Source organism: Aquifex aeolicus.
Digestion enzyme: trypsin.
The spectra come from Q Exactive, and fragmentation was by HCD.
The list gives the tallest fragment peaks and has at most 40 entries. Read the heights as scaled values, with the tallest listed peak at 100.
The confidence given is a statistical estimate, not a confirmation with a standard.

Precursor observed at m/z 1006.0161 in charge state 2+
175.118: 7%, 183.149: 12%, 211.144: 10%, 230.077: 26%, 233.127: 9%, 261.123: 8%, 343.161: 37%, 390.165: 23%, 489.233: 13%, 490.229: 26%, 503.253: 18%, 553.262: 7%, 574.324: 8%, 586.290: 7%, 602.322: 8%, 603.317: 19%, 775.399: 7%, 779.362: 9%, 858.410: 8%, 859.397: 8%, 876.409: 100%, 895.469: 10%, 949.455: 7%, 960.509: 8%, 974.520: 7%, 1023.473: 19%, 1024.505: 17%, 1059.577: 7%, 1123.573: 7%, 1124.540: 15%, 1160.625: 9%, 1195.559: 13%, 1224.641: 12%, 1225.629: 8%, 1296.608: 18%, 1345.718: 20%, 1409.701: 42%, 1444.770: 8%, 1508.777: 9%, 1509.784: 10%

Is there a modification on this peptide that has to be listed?
Yes, report oxidation on M15.

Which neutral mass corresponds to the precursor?
2010.018 Da, obtained as 2 × (m/z − 1.00728).

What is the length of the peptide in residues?
17 residues.

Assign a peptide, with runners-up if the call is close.
LPYEVGQTVEFEALM(ox)LR
Estimated confidence: 99%

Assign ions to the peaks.
175.118: y1+, 895.469: y7+, 1024.505: y8+, 1123.573: y9+, 1224.641: y10+, 1409.701: y12+, 1508.777: y13+, 949.455: y16++, 211.144: b2+, 503.253: b4+, 602.322: b5+, 960.509: y8-CH4SO+, 1059.577: y9-CH4SO+, 1160.625: y10-CH4SO+, 1444.770: y13-CH4SO+, 183.149: a2+, 574.324: a5+, 390.165: internal PYE, 489.233: internal PYEV, 1509.784: y13+ M+1

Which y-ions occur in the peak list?
y1, y7, y8, y9, y10, y12, y13 and y16.

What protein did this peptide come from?
Large ribosomal subunit protein bL21 (rplU, O67560), residues 25 to 41.